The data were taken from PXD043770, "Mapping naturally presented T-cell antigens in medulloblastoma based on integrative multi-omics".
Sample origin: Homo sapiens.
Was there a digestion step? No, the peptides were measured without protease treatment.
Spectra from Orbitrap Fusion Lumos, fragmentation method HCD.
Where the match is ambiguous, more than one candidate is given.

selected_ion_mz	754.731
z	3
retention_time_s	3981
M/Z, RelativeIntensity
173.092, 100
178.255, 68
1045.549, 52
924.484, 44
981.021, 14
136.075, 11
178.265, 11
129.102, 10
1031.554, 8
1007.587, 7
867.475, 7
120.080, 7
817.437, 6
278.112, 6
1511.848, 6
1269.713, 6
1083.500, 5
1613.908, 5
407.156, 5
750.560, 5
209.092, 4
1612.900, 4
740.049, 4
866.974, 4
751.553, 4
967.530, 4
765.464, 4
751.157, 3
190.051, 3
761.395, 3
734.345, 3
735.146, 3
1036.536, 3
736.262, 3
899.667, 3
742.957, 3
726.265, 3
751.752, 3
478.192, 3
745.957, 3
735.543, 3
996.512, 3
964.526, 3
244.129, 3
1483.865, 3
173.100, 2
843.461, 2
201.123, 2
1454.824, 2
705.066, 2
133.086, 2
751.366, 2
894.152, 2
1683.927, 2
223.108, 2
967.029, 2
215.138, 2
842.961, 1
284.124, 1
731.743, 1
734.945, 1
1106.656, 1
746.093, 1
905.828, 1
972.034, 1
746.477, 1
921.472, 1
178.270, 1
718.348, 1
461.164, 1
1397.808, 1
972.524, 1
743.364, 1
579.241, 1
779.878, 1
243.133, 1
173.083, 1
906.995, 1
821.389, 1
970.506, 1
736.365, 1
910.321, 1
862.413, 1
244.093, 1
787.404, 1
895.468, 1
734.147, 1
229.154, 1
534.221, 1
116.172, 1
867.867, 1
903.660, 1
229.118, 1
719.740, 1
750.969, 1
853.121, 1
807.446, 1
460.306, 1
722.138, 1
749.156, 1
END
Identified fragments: 173.092 [y2 +PG] | 1683.927 [y16] | 278.112 [b2 +YN] | 407.156 [b3 +E] | 478.192 [b4 +A] | 579.241 [b5 +T] | 1083.500 [b10] | 817.437 [b15++] | 866.974 [b16++ +V] | 924.484 [b17++ +D] | 981.021 [b18++ +L] | 1045.549 [b19++ +E] | 284.124 [y3-H2O] | 461.164 [b4-NH3] | 972.524 [b18-NH3++] | 1036.536 [b19-H2O++] | 201.123 [DL-CO internal] | 215.138 [LE-CO internal] | 229.118 [DL internal] | 243.133 [LE internal] | 244.093 [NE internal] | 136.075 [Imm-Y] | 867.475 [b16++ iso1]
First choice: YNEATGGKYVPRAILVDLEPG
Confidence in the match: very high
Mods: none; Chemical formula: C102H160N26O32; Explained intensity: 51%; Bond coverage: 10 of 20; Protein: Tubulin beta chain (TUBB, P07437); Neutral mass: 2261.171 Da; Residues the ladder does not order: Y1-N2, G6-V10, P11-L15, P20-G21